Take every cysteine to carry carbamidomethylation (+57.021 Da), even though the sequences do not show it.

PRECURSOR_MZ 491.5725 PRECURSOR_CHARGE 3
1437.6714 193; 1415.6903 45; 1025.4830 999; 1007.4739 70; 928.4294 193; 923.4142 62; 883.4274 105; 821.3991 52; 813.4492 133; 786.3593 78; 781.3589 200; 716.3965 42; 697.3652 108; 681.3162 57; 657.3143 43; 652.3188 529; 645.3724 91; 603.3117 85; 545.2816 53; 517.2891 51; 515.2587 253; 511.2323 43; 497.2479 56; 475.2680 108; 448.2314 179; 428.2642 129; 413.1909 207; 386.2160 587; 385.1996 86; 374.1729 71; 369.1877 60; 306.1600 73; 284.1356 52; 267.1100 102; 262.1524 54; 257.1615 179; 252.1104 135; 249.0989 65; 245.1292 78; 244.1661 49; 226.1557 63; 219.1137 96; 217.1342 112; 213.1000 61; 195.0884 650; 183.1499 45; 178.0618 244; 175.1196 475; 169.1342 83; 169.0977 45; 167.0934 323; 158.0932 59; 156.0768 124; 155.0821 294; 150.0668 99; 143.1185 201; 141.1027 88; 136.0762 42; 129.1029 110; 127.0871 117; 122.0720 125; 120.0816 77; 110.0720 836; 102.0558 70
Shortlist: {"GHGPVPFEHEPNR": 0.99}
Molecular formula: C65H93N21O19
Monoisotopic mass: 1471.6957 Da
Precursor mass error: +0.0 ppm
Intensity explained: 67%
Bond coverage: 10 of 12
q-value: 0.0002
Species: Streptomyces rimosus
Precursor neutral mass: 1471.696 Da
Residues the ladder does not order: P4-V5, P11-N12
Fragment ions:
| m/z | ion |
|---|---|
| 102.0558 | Imm-E |
| 110.0720 | Imm-H |
| 120.0816 | Imm-F |
| 127.0871 | int GP-CO |
| 155.0821 | int GP |
| 158.0932 | y1-NH3 |
| 167.0934 | a2 |
| 175.1196 | y1 |
| 195.0884 | b2 |
| 217.1342 | int PF-CO |
| 245.1292 | int PF |
| 249.0989 | int EH-H2O |
| 252.1104 | b3 |
| 267.1100 | int EH |
| 369.1877 | y3-NH3 |
| 374.1729 | int PFE |
| 386.2160 | y3 |
| 448.2314 | b5 |
| 497.2479 | y4-H2O |
| 511.2323 | int PFEH |
| 515.2587 | y4 |
| 517.2891 | a6 |
| 545.2816 | b6 |
| 652.3188 | y5 |
| 781.3589 | y6 |
| 821.3991 | b8 |
| 928.4294 | y7 |
| 1007.4739 | y8-H2O |
| 1025.4830 | y8 |
| 1415.6903 | y12 |

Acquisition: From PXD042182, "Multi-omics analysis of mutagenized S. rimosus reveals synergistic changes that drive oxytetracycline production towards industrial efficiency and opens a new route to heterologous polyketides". Taxon: Streptomyces rimosus subsp. rimosus. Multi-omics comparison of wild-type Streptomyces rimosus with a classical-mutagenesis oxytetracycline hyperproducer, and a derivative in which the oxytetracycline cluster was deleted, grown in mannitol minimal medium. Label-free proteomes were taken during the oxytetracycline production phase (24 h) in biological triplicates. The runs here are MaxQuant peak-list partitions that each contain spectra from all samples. Sample details: material: cells. The protease used was trypsin. The spectra were recorded on Q Exactive HF. Note that fragments of known charge are reported as if singly charged.